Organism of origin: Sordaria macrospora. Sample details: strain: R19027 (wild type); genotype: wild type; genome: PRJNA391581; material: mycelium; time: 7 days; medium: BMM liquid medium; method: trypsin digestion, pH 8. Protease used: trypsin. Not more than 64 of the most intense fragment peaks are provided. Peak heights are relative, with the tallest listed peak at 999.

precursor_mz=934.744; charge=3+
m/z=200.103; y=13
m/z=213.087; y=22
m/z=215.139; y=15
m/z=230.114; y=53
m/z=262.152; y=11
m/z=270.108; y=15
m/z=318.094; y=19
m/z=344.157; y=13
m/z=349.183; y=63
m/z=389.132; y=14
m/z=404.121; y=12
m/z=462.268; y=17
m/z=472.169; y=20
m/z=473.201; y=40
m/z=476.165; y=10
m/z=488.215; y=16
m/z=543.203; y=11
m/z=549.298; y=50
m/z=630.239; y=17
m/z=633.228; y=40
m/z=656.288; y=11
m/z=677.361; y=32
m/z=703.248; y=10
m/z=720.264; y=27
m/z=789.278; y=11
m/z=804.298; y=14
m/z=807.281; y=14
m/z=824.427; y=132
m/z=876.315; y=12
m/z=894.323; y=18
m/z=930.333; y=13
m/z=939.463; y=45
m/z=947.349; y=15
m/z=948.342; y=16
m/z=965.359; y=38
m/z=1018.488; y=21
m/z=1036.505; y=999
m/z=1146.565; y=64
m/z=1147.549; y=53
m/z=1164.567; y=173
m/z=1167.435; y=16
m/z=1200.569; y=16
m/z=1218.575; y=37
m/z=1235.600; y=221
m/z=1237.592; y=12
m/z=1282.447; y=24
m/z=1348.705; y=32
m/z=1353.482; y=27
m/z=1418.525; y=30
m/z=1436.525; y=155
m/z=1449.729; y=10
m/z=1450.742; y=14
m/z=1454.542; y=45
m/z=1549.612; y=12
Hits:
* TQNEC[Carbamidomethyl]SSSASDDATLAQPDFQSISSR, near certain, 99%
Calculated monoisotopic mass: 2801.2046 Da
Share of listed intensity explained: 94%
Backbone bonds with an ion: 22 of 25
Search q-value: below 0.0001
Species: Sordaria macrospora
Neutral mass: 2801.210 Da
Matched peaks:
- 200.103: int(AQ)
- 213.087: b2-NH3
- 215.139: int(TL)
- 230.114: b2
- 262.152: y2
- 318.094: int(SDD)
- 344.157: b3
- 349.183: y3
- 389.132: int(ASDD)
- 404.121: int(NEC[Carbamidomethyl])
- 462.268: y4
- 473.201: b4
- 488.215: int(QPDF)
- 549.298: y5
- 633.228: b5
- 677.361: y6
- 703.248: b6-NH3
- 720.264: b6
- 789.278: b7-H2O
- 807.281: b7
- 824.427: y7
- 876.315: b8-H2O
- 894.323: b8
- 939.463: y8
- 947.349: b9-H2O
- 948.342: b9-NH3
- 965.359: b9
- 1018.488: y9-H2O
- 1036.505: y9
- 1146.565: y10-H2O
- 1147.549: y10-NH3
- 1164.567: y10
- 1167.435: b11
- 1218.575: y11-NH3
- 1235.600: y11
- 1282.447: b12
- 1348.705: y12
- 1353.482: b13
- 1436.525: b14-H2O
- 1449.729: y13
- 1450.742: y13 isotope
- 1454.542: b14
- 1549.612: b15-H2O